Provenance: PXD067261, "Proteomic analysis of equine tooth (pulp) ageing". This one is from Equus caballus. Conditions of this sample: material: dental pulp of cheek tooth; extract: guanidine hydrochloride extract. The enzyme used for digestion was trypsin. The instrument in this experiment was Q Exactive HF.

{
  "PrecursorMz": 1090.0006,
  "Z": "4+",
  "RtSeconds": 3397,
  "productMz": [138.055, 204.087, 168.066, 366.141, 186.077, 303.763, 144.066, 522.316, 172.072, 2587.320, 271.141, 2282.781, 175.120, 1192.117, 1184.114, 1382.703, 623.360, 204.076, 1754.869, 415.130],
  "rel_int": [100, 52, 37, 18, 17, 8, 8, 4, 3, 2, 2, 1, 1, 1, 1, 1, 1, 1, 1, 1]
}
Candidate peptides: no confident match